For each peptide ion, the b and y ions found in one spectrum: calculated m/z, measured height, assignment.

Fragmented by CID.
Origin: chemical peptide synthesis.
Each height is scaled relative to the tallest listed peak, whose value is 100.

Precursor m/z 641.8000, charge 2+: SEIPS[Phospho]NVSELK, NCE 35
217.082 : 14 b2
260.197 : 3 y2
330.166 : 19 b3
428.694 : 6 y7++
476.271 : 100 y4
477.221 : 47 y8++
533.763 : 22 y9++
575.340 : 2 y5
594.217 : 1 b5
598.284 : 1 y10++
807.328 : 2 b7
856.381 : 7 y7
953.434 : 59 y8
1023.403 : 1 b9
1066.518 : 4 y9
1136.487 : 1 b10

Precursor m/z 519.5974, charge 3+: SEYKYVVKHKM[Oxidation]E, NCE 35
217.082 : 10 b2
280.628 : 12 y4++
295.096 : 5 y2
344.676 : 4 y5++
380.145 : 2 b3
394.210 : 4 y6++
423.191 : 5 y3
435.224 : 1 b7++
443.744 : 3 y7++
508.240 : 12 b4
525.276 : 5 y8++
560.250 : 22 y4
567.801 : 1 b9++
589.324 : 16 y9++
631.848 : 19 b10++
671.304 : 100 b5
688.345 : 8 y5
705.366 : 5 b11++
735.376 : 3 y11++
770.372 : 8 b6
787.413 : 4 y6
869.440 : 11 b7
997.535 : 3 b8
1049.545 : 2 y8

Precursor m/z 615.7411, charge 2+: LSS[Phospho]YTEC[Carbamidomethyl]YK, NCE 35
201.123 : 28 b2
300.128 : 2 y4++
310.176 : 22 y2
350.652 : 2 y5++
368.122 : 14 b3
432.184 : 3 y6++
470.207 : 54 y3
515.683 : 4 y7++
531.185 : 3 b4
559.199 : 21 y8++
599.249 : 57 y4
632.233 : 3 b5
700.297 : 100 y5
761.275 : 4 b6
863.360 : 59 y6
921.306 : 3 b7
1030.359 : 77 y7
1084.369 : 2 b8
1117.391 : 18 y8